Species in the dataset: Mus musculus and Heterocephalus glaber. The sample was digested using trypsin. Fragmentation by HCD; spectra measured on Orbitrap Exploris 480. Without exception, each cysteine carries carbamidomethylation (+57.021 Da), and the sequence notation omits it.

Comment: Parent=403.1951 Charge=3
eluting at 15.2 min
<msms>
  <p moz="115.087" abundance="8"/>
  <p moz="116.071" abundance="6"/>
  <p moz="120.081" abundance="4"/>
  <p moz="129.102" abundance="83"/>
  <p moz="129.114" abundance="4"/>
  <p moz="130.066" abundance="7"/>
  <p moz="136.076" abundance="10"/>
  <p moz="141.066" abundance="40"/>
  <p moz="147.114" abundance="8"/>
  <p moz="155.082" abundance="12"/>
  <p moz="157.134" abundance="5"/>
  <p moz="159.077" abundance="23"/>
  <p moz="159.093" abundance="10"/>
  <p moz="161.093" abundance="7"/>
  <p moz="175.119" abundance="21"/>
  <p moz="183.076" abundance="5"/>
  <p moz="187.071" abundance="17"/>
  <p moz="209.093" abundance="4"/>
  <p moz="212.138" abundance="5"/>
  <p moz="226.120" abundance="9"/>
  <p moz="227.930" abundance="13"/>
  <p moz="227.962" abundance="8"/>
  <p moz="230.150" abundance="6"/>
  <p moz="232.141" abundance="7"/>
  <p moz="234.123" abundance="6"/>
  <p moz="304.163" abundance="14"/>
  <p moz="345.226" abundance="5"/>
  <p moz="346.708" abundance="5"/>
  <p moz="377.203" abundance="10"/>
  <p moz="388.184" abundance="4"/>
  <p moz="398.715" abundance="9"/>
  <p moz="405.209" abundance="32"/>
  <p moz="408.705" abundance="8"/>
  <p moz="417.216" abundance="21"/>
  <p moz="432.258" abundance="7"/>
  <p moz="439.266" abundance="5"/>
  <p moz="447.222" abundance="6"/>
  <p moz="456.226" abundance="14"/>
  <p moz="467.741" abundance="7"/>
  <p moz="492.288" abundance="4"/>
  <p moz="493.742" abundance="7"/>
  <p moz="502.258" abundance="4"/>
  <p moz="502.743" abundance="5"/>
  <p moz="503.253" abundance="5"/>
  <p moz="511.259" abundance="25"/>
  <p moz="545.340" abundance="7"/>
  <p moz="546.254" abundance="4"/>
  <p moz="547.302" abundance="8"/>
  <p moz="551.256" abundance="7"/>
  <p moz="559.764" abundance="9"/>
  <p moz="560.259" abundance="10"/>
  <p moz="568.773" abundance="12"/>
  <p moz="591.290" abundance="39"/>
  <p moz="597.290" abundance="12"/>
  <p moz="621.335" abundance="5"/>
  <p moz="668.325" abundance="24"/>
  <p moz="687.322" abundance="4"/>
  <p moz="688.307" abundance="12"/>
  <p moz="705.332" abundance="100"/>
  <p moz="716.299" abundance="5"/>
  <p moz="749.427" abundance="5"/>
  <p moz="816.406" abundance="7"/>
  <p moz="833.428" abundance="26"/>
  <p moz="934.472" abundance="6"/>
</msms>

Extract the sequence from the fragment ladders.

Taking the precursor at m/z 403.1951 with its charge of 3+, we get a neutral mass of 1206.563 Da.

y-ion series, C-terminus onward, starting at 19.018 (water plus a proton):
y1 175.119: +156.101 = R
y2 304.163: +129.044 = E
y3 405.209: +101.046 = T
y4 591.290: +186.081 = W
y5 705.332: +114.042 = N
y6 833.428: +128.096 = K
y7 934.472: +101.044 = T
The whole peptide (MH+) lies 273.10 above the last y ion, matching perhaps C(+57.02) + L/I, or S + W (order unknown)

These steps get as far as <273.10>TKNWTER, leaving the gaps open.

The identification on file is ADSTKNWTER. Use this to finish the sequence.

- ADS: calculated 273.096, observed 273.10
The whole peptide comes to 1206.563 Da, against 1206.563 measured.

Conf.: secure, 99%
Assigned peaks:
mz,ion
129.114,R immonium
159.077,a2+
159.093,W immonium
175.119,y1+
187.071,b2+
212.138,internal TK-H2O
230.150,internal TK
304.163,y2+
388.184,y3-NH3+
405.209,y3+
408.705,y6-NH3++
417.216,y6++
467.741,y7++
502.258,y8-H2O++
502.743,y8-NH3++
511.259,y8++
559.764,y9-H2O++
560.259,y9-NH3++
568.773,y9++
591.290,y4+
687.322,y5-H2O+
688.307,y5-NH3+
705.332,y5+
816.406,y6-NH3+
833.428,y6+
934.472,y7+